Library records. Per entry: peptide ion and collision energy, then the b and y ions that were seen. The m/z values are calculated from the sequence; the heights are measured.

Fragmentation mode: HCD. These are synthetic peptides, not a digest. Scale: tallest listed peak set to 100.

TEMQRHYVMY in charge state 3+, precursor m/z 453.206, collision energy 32
182.081 | 70 y1
231.098 | 16 b2
313.122 | 8 y2
392.182 | 61 b6++
473.714 | 100 b7++
523.248 | 31 b8++
564.260 | 3 y8++
588.768 | 4 b9++
646.298 | 12 b5
783.357 | 77 b6
946.420 | 15 b7
1045.488 | 3 b8

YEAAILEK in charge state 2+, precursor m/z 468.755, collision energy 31
147.113 | 18 y1
251.665 | 1 y4++
276.155 | 33 y2
287.184 | 1 y5++
293.113 | 55 b2
364.150 | 12 b3
389.239 | 55 y3
435.187 | 4 b4
502.324 | 19 y4
548.271 | 1 b5
573.361 | 21 y5
644.398 | 100 y6
773.440 | 36 y7

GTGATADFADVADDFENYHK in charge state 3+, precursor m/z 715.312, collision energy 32
147.113 | 19 y1
159.076 | 49 b2
216.098 | 18 b3
284.172 | 48 y2
287.135 | 26 b4
388.183 | 14 b5
419.198 | 6 y6++
447.235 | 18 y3
459.220 | 6 b6
476.712 | 6 y7++
534.225 | 6 y8++
561.278 | 29 y4
569.744 | 12 y9++
574.247 | 9 b7
619.278 | 19 y10++
676.791 | 8 y11++
690.321 | 28 y5
712.310 | 15 y12++
721.315 | 5 b8
785.844 | 10 y13++
837.389 | 37 y6
843.358 | 12 y14++
878.876 | 6 y15++
907.379 | 10 b10
929.400 | 5 y16++
952.416 | 34 y7
1067.443 | 61 y8
1138.480 | 100 y9
1237.548 | 26 y10
1352.575 | 36 y11
1423.612 | 24 y12
1570.681 | 5 y13
1685.708 | 3 y14

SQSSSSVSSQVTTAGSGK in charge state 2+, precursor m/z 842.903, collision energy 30
147.113 | 3 y1
204.134 | 7 y2
216.098 | 53 b2
291.166 | 8 y3
303.130 | 21 b3
348.188 | 31 y4
390.162 | 8 b4
419.225 | 20 y5
477.194 | 5 b5
520.273 | 25 y6
564.226 | 3 b6
621.320 | 45 y7
663.294 | 6 b7
720.389 | 22 y8
735.358 | 2 y16++
750.326 | 3 b8
848.447 | 15 y9
935.479 | 36 y10
1022.511 | 100 y11
1064.485 | 2 b11
1121.580 | 33 y12
1208.612 | 29 y13
1295.644 | 29 y14
1382.676 | 22 y15
1469.708 | 26 y16

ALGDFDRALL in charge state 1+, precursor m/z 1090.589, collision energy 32
185.128 | 6 b2
242.150 | 2 b3
357.177 | 8 b4
472.324 | 70 y4
504.245 | 4 b5
587.351 | 5 y5
619.272 | 4 b6
734.420 | 100 y6
775.373 | 32 b7
846.410 | 10 b8
849.446 | 5 y7
906.468 | 5 y8
959.495 | 14 b9
1019.552 | 3 y9

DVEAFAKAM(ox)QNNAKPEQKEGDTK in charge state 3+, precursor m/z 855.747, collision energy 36
147.113 | 20 y1
215.103 | 91 b2
248.160 | 61 y2
344.145 | 87 b3
363.187 | 3 y3
415.182 | 60 b4
420.209 | 23 y4
516.254 | 13 y9++
549.251 | 21 y5
562.251 | 12 b5
580.301 | 7 y10++
633.288 | 9 b6
672.841 | 3 y12++
677.346 | 18 y6
793.892 | 4 y14++
805.405 | 10 y7
832.420 | 9 b8
867.410 | 7 y15++
902.928 | 10 y16++
934.448 | 8 y8
966.976 | 9 y17++
979.455 | 3 b9
1002.494 | 11 y18++
1031.500 | 100 y9
1076.029 | 7 y19++
1111.547 | 7 y20++
1159.595 | 11 y10
1230.632 | 5 y11

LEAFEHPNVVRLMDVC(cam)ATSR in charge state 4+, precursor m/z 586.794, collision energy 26
175.119 | 1 y1
243.134 | 20 b2
314.171 | 1 b3
434.236 | 2 y4
539.945 | 4 y14+++
551.280 | 2 b14+++
585.631 | 6 y15+++
594.266 | 1 y5
628.645 | 3 y16+++
654.332 | 1 y11++
677.668 | 11 y17+++
693.335 | 3 y6
701.347 | 100 y18+++
744.361 | 41 y19+++
809.414 | 20 y14++
877.943 | 4 y15++
942.464 | 1 y16++

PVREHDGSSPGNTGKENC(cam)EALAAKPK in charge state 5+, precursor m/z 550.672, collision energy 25
147.113 | 2 y1
197.128 | 4 b2
222.152 | 1 y4++
244.166 | 15 y2
257.671 | 15 y5++
310.169 | 7 b5++
314.213 | 31 y6++
349.732 | 11 y7++
367.683 | 12 b6++
372.261 | 6 y3
373.844 | 1 b11+++
396.193 | 4 b7++
411.858 | 5 b12+++
414.253 | 1 y8++
439.709 | 4 b8++
443.298 | 38 y4
445.541 | 10 b13+++
464.548 | 2 b14+++
483.225 | 24 b9++
494.268 | 2 y9++
506.264 | 4 y14+++
514.335 | 100 y5
544.279 | 9 y15+++
550.261 | 62 b16+++
560.263 | 24 b11++
588.275 | 15 b17+++
595.637 | 8 y17+++
615.811 | 4 y11++
617.284 | 20 b12++
619.331 | 1 b5
624.648 | 2 y18+++
627.419 | 50 y6
641.619 | 23 b18+++
667.808 | 5 b13++
672.665 | 4 y20+++
684.633 | 37 b19+++
696.319 | 4 b14++
698.456 | 23 y7
708.312 | 50 b20+++
711.008 | 2 y21+++
746.006 | 4 b21+++
758.893 | 3 y14++
815.914 | 2 y15++
827.499 | 2 y8
965.444 | 2 b9
1061.964 | 1 b20++

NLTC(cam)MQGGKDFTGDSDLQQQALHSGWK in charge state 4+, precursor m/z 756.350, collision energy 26
147.113 | 13 y1
228.134 | 39 b2
329.182 | 10 b3
390.214 | 9 y3
477.246 | 17 y4
614.305 | 17 y5
648.346 | 10 y11++
705.860 | 7 y12++
721.015 | 3 y19+++
727.389 | 7 y6
749.376 | 15 y13++
759.029 | 10 y21+++
798.426 | 12 y7
801.716 | 11 y22+++
806.889 | 5 y14++
835.400 | 26 y15++
845.396 | 16 y23+++
885.924 | 15 y16++
898.739 | 43 y24+++
926.484 | 11 y8
932.422 | 100 y25+++
959.429 | 10 b26+++
959.458 | 10 y17++
1016.972 | 9 y18++
1054.543 | 15 y9
1138.041 | 9 y21++
1182.601 | 9 y10
1202.070 | 4 y22++
1267.590 | 8 y23++

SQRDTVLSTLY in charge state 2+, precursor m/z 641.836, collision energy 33
182.081 | 35 y1
216.098 | 2 b2
294.640 | 1 b5++
295.165 | 37 y2
344.175 | 12 b6++
372.199 | 3 b3
396.213 | 2 y3
400.717 | 19 b7++
444.233 | 3 b8++
483.245 | 1 y4
487.226 | 4 b4
494.757 | 2 b9++
588.274 | 12 b5
687.342 | 100 b6
800.426 | 66 b7
887.458 | 31 b8
988.506 | 85 b9
1067.573 | 1 y9
1101.590 | 17 b10

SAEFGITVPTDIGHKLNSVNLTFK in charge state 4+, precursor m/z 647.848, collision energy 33
147.113 | 10 y1
159.076 | 31 b2
288.119 | 20 b3
294.181 | 9 y2
395.229 | 9 y3
492.209 | 3 b5
595.328 | 34 y16+++
605.293 | 3 b6
622.356 | 5 y5
679.383 | 11 y12++
706.341 | 4 b7
735.925 | 11 y13++
793.438 | 14 y14++
808.456 | 4 y7
843.962 | 13 y15++
892.489 | 100 y16++
922.499 | 8 y8
942.023 | 10 y17++
992.547 | 13 y18++
1035.583 | 8 y9
1163.678 | 5 y10

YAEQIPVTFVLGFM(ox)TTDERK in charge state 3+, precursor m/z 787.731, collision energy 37
147.113 | 11 y1
235.108 | 100 b2
303.214 | 23 y2
364.150 | 58 b3
432.257 | 77 y3
492.209 | 43 b4
547.283 | 11 y4
550.756 | 7 y9++
605.293 | 16 b5
607.298 | 10 y10++
648.331 | 12 y5
730.366 | 7 y12++
749.379 | 24 y6
878.951 | 13 y15++
896.414 | 14 y7
1043.483 | 15 y8
1100.504 | 71 y9
1213.588 | 50 y10
1312.657 | 14 y11
1560.773 | 10 y13

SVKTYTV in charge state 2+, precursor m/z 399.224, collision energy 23
118.086 | 52 y1
187.108 | 29 b2
219.134 | 26 y2
290.160 | 1 b5++
315.203 | 3 b3
340.684 | 6 b6++
355.708 | 1 y6++
382.197 | 2 y3
416.250 | 7 b4
483.245 | 1 y4
579.314 | 21 b5
611.340 | 100 y5
680.361 | 34 b6
710.408 | 4 y6